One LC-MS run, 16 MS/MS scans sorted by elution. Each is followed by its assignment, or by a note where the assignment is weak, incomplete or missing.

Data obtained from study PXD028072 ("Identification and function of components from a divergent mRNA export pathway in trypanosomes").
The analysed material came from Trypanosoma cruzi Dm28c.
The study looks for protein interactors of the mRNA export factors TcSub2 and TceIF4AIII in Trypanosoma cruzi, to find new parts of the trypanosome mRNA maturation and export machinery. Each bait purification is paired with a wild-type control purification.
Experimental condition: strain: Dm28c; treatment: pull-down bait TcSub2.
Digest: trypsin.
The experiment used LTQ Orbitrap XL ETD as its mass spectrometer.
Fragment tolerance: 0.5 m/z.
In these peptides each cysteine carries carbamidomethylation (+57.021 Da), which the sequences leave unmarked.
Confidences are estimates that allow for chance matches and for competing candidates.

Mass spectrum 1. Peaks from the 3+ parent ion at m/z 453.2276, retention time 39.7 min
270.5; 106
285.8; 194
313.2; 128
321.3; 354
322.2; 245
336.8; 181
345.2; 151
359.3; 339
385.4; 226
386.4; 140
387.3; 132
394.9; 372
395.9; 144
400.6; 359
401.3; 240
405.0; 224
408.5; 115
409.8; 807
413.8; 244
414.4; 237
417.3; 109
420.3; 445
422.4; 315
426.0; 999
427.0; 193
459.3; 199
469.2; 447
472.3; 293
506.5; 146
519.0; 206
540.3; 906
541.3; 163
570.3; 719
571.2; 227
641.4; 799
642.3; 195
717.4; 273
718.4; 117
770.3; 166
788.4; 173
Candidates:
- RVGEQFTAM[+15.9949]FR - 0.99
Ions assigned: y4 at 540.3 | b7++ at 409.8 | y5 at 641.4 | b5 at 570.3 | y3 at 469.2 | y6++ at 394.9 | y5++ at 321.3 | b6++ at 359.3 | b6 at 717.4 | y2 at 322.2 | b5 isotope at 571.2 | b9++ at 519.0 | y5 isotope at 642.3 | b5++ at 285.8 | y6 at 788.4 | y4 isotope at 541.3 | b3 at 313.2 | b6 isotope at 718.4

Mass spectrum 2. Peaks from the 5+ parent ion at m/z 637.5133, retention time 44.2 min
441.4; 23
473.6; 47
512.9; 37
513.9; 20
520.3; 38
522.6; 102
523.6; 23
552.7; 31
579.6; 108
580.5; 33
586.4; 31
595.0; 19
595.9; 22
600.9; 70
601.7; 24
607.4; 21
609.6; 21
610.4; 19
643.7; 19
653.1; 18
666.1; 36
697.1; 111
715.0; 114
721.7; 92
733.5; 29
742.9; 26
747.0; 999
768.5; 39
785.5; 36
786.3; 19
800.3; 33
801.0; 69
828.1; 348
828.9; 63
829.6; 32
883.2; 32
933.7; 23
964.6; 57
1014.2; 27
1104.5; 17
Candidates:
- SLTVHCSPCFDPKPGDEVIVGQCRPLSK - 0.90
Ions assigned: b20+++ at 747.0 | y15++ at 828.1 | y19+++ at 715.0 | y10++ at 579.6 | y9++ at 522.6 | b17++ at 964.6 | b7 at 785.5 | b7 isotope at 786.3

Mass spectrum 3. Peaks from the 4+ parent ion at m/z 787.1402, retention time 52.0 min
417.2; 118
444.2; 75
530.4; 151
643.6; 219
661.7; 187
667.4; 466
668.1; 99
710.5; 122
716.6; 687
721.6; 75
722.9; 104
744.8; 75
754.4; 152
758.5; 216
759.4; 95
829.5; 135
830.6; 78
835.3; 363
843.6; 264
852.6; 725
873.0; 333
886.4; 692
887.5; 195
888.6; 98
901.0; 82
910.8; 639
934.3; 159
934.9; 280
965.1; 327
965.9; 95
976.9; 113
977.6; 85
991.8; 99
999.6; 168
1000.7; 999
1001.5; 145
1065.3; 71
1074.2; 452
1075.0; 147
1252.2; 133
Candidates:
- ENGFEHPSEVQHQALPQAM[+15.9949]LGADILAQAK - 0.90
Ions assigned: b18++ at 1000.7 | b15++ at 852.6 | y9 at 886.4 | b19+++ at 716.6 | b25+++ at 910.8 | b18+++ at 667.4 | b19++ at 1074.2 | b23+++ at 835.3 | b24+++ at 873.0 | b17++ at 965.1 | b15-H2O++ at 843.6 | y7 at 758.5 | y9 isotope at 887.5 | y10 at 999.6 | b26+++ at 934.3 | b20+++ at 754.4 | y5 at 530.4 | y8 at 829.5 | b23++ at 1252.2 | y4 at 417.2 | b27+++ at 976.9 | y7 isotope at 759.4 | b16++ at 901.0 | y8 isotope at 830.6 | y9++ at 444.2 | b19-H2O++ at 1065.3

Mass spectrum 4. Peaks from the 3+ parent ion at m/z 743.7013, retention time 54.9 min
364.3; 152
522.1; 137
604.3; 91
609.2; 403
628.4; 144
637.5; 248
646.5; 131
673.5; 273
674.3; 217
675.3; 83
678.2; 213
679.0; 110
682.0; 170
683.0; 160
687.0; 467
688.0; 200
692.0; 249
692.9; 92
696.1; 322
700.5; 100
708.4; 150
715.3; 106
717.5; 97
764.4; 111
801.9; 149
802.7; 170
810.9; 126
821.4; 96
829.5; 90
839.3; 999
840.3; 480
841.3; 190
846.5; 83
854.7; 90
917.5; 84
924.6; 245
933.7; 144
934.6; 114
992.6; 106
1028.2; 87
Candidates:
- LHIPIVSSPMDTVTESEM[+15.9949]AR - 0.90
Ions assigned: y7 at 839.3 | y7 isotope at 840.3 | b13-H2O++ at 687.0 | y5 at 609.2 | b13++ at 696.1 | b6 at 673.5 | y12++ at 692.0 | b12-H2O++ at 637.5 | b3 at 364.3 | y17++ at 933.7 | y4 at 522.1 | b12++ at 646.5 | b15++ at 810.9 | b18++ at 992.6 | y7-H2O at 821.4 | b16++ at 854.7 | b8-H2O at 829.5 | b19++ at 1028.2

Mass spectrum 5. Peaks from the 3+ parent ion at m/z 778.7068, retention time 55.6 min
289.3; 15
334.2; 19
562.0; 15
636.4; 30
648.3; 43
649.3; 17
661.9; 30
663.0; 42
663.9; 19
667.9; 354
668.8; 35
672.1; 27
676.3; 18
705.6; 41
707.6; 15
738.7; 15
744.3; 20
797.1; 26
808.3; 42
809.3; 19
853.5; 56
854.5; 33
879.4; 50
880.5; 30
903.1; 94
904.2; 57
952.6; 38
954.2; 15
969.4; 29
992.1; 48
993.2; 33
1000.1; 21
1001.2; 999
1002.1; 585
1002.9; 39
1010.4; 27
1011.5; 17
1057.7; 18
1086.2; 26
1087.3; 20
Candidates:
- YGIPVVLCGHDLMACAQTGSGK - 0.99
Ions assigned: y19++ at 1001.2 | y19+++ at 667.9 | y17++ at 903.1 | y16++ at 853.5 | y7 at 648.3 | y8 at 808.3 | b12++ at 663.0 | y18++ at 952.6 | y10 at 1010.4 | y15++ at 797.1 | y8 isotope at 809.3 | y7 isotope at 649.3 | y10 isotope at 1011.5

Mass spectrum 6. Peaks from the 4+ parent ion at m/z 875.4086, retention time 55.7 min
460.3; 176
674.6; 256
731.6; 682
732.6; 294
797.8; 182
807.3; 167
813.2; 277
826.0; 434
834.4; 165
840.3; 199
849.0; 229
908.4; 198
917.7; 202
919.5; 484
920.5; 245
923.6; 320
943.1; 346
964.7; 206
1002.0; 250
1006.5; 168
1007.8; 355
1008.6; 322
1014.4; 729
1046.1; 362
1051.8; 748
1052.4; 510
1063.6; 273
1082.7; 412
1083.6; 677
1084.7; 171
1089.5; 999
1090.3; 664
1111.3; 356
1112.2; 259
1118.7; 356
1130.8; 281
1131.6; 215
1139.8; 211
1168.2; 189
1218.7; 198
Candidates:
- KEAESCDCLQGFQICHSLGGGTGSGMGTLLISK - 0.90
Ions assigned: b31+++ at 1089.5 | y7 at 731.6 | y9 at 919.5 | b18++ at 1082.7 | y22++ or b19++ at 1111.3 | b26+++ at 923.6 | y7 isotope at 732.6 | b20-H2O++ or y23-H2O++ at 1130.8 | y11 at 1063.6 | y6 at 674.6 | y9 isotope at 920.5 | y23++ or b20++ at 1139.8 | y20-H2O++ at 964.7 | b22++ at 1218.7 | b21++ at 1168.2 | y4 at 460.3 | y10 at 1006.5

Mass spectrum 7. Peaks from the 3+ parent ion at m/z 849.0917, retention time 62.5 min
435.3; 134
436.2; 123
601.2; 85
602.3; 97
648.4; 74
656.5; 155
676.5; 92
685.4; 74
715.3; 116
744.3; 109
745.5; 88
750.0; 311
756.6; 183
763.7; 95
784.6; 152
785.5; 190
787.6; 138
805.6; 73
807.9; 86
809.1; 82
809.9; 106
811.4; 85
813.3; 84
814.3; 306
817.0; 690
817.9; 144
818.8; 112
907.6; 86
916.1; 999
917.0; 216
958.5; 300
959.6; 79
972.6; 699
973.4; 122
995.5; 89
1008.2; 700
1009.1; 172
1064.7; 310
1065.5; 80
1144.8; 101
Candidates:
- DAACLALFGDSITTDHISPAGTIAK - 0.90
Ions assigned: y18++ at 916.1 | y20++ at 1008.2 | y19++ at 972.6 | y21++ at 1064.7 | y16++ at 814.3 | y15++ at 756.6 | y13++ at 656.5 | b7 at 715.3 | y8 at 744.3 | y22++ at 1144.8 | b6 at 602.3 | y22+++ at 763.7

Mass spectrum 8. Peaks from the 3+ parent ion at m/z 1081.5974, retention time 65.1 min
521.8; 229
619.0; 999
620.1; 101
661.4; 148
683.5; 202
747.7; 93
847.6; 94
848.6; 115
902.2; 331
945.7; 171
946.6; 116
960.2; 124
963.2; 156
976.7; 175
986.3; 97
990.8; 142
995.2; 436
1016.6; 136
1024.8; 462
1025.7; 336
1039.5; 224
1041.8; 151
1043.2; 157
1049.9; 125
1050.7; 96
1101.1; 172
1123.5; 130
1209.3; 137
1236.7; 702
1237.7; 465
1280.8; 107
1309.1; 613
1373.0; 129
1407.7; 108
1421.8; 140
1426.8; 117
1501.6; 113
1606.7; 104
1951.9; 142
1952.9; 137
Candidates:
- VGSLNIVPTPLVSTNAASVSVPPPPPPPPPSTR - 0.60
Ions assigned: y12++ at 619.0 | y12 at 1236.7 | y12 isotope at 1237.7 | b21-H2O++ at 995.2 | b19-H2O++ at 902.2 | y10++ at 521.8 | b7 at 683.5 | b23++ at 1101.1 | y9 or b20-H2O++ at 945.7 | y8 at 848.6 | y26++ at 1280.8

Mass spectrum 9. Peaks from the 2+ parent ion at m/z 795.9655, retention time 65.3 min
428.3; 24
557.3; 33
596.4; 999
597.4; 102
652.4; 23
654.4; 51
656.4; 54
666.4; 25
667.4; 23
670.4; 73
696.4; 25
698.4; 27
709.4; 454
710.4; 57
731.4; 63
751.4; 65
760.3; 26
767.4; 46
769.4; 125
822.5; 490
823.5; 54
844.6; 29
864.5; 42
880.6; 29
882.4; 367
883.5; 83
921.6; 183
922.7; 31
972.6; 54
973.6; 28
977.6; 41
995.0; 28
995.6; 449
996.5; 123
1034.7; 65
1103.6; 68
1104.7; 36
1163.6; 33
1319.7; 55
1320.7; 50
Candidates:
- ALDGAELVLIPAGVPR - 0.99
Ions assigned: y6 at 596.4 | y8 at 822.5 | y7 at 709.4 | b10 at 995.6 | b9 at 882.4 | y9 at 921.6 | b8 at 769.4 | b10 isotope at 996.5 | y6 isotope at 597.4 | b9 isotope at 883.5 | b7 at 670.4 | y10 at 1034.7 | b8-H2O at 751.4 | y7 isotope at 710.4 | b14 at 1319.7 | y8 isotope at 823.5 | b14 isotope at 1320.7 | b9-H2O at 864.5 | b10-H2O at 977.6 | b6 at 557.3 | y9 isotope at 922.7 | b7-H2O at 652.4

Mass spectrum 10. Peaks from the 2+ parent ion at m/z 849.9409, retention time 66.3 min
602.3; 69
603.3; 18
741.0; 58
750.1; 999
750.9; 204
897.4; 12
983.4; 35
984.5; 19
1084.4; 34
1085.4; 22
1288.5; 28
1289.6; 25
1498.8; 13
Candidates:
- TVPLGFTFSFPTEQK - 0.90
Ions assigned: y13++ at 750.1 | y5 at 602.3 | y13-H2O++ at 741.0 | y8 at 983.4 | y9 at 1084.4 | y11 at 1288.5 | y11 isotope at 1289.6 | y9 isotope at 1085.4 | y8 isotope at 984.5 | y5 isotope at 603.3 | y13 at 1498.8

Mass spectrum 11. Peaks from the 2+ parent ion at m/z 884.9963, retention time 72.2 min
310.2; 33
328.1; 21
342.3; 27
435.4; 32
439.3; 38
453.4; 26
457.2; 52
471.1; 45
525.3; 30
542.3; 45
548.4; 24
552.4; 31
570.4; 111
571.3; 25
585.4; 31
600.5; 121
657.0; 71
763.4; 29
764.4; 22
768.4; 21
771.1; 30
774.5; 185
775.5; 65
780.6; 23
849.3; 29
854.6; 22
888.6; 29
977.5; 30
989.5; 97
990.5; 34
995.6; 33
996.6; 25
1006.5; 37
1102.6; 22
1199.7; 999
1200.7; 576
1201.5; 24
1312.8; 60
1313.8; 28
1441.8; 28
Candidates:
- EVVELPLTNPELFLR - 0.99
Ions assigned: y10 at 1199.7 | y10 isotope at 1200.7 | y6 at 774.5 | y10++ at 600.5 | b5 at 570.4 | y8 at 989.5 | y11++ at 657.0 | y6 isotope at 775.5 | y11 at 1312.8 | b4 at 457.2 | a5 at 542.3 | b4-H2O at 439.3 | y8 isotope at 990.5 | b3-H2O at 310.2 | b9 at 995.6 | y3 at 435.4 | b5-H2O at 552.4 | y13++ at 771.1 | b9-H2O at 977.5 | b7-NH3 at 763.4 | y7 at 888.6 | y11 isotope at 1313.8 | y12 at 1441.8 | b9 isotope at 996.6 | b5 isotope at 571.3 | y4 at 548.4 | b7 at 780.6 | y9 at 1102.6 | b3 at 328.1

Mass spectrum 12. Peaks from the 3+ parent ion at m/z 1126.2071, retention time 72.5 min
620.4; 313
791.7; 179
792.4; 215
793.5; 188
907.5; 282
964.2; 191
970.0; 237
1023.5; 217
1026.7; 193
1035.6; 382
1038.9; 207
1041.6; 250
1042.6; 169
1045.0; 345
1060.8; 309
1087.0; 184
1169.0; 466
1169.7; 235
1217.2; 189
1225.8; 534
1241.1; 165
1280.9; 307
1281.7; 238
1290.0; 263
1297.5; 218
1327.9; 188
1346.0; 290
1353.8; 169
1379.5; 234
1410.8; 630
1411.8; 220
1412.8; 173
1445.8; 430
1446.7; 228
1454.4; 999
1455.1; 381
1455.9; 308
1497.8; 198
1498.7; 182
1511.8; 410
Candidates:
- [+42.0106]-ADQLSNEQISEFKEAFSLFDKDGDGTITTK - 0.90
Ions assigned: y26++ at 1454.4 | y13 or y25++ at 1410.8 | y21++ at 1169.0 | y10 at 1035.6 | y6 at 620.4 | y19++ at 1060.8 | y9 at 907.5 | b9 at 1041.6 | y26+++ at 970.0 | b24++ at 1379.5 | b9-H2O at 1023.5 | y8 at 792.4 | y14 at 1497.8 | y14 isotope at 1498.7 | y24++ at 1353.8 | b9 isotope at 1042.6

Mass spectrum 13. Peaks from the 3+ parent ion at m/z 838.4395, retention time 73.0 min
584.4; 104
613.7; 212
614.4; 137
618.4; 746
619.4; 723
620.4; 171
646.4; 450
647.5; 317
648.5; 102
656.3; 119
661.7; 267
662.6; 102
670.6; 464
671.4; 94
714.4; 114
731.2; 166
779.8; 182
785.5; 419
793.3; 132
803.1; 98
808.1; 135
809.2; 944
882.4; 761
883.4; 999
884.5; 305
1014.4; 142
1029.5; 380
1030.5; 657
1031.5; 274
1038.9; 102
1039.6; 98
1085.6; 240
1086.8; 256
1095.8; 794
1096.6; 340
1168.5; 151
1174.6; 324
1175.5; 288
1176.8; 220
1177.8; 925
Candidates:
- IEKELDTVINAIPGEIDPELYAA - 0.60
Ions assigned: b20++ at 1095.8 | b12++ at 670.6 | y11 at 1174.6 | y11 isotope at 1175.5 | b20-H2O++ at 1086.8 | b11++ at 613.7 | b19++ at 1038.9 | b15-H2O++ at 803.1

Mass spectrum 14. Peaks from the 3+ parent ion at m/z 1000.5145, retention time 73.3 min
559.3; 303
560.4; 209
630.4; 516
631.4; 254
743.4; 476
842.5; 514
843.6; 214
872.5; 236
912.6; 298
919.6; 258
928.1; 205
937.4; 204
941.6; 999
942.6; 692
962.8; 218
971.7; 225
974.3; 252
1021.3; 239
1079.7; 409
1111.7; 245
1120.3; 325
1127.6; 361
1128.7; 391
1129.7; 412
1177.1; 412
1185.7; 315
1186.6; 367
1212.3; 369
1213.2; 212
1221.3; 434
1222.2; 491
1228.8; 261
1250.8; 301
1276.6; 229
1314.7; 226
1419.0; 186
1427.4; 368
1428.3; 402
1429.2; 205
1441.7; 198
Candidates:
- SLVDIAM[+15.9949]SQDHEVGDGTTSVVVLAGELLK - 0.90
Ions assigned: y9 at 941.6 | y9 isotope at 942.6 | y6 at 630.4 | y8 at 842.5 | y7 at 743.4 | b24++ at 1221.3 | b21++ at 1079.7 | b24-H2O++ at 1212.3 | b28++ at 1427.4 | y11 at 1127.6 | b23++ at 1185.7 | y5 at 559.3 | y12 at 1228.8 | y6 isotope at 631.4 | y28+++ or b19-H2O++ at 971.7 | y19++ at 962.8 | y8 isotope at 843.6 | b18++ at 937.4 | b13 at 1441.7

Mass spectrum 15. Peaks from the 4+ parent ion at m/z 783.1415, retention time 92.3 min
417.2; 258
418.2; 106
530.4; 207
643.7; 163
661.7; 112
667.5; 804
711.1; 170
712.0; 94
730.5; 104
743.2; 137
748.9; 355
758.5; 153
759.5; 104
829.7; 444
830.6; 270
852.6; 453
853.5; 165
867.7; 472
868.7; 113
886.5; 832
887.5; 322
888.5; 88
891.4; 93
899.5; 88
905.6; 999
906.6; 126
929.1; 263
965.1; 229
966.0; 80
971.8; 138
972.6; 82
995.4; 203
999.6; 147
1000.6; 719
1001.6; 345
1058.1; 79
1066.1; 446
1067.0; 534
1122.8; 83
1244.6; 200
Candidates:
- ENGFEHPSEVQHQALPQAMLGADILAQAK - 0.90
Ions assigned: b25+++ at 905.6 | y9 at 886.5 | b18+++ at 667.5 | b18++ at 1000.6 | b24+++ at 867.7 | b15++ at 852.6 | b19++ at 1066.1 | y8 or b23+++ at 829.7 | b20+++ at 748.9 | y9 isotope at 887.5 | b26+++ at 929.1 | y4 at 417.2 | b17++ at 965.1 | y5 at 530.4 | b23++ at 1244.6 | y6 or b17+++ at 643.7 | y7 at 758.5 | y10 at 999.6 | b27+++ at 971.8 | b20++ at 1122.8

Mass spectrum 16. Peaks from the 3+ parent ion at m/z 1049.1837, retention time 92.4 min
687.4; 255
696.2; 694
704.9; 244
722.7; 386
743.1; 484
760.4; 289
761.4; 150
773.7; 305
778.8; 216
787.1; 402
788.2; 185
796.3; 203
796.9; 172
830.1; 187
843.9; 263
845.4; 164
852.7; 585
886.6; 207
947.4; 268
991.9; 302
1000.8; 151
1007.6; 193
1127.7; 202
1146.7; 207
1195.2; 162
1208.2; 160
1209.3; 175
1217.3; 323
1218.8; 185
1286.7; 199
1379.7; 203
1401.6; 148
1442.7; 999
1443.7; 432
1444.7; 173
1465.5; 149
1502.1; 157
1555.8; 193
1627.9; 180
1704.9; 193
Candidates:
- ENGFEHPSEVQHQALPQAM[+15.9949]LGADILAQAK - 0.90
Ions assigned: y14 at 1442.7 | b15++ at 852.7 | y14 isotope at 1443.7 | b14-H2O++ at 787.1 | b13++ at 760.4 | y11 at 1146.7 | y9 at 886.6 | b14++ at 796.3 | y15 at 1555.8 | b22+++ at 796.9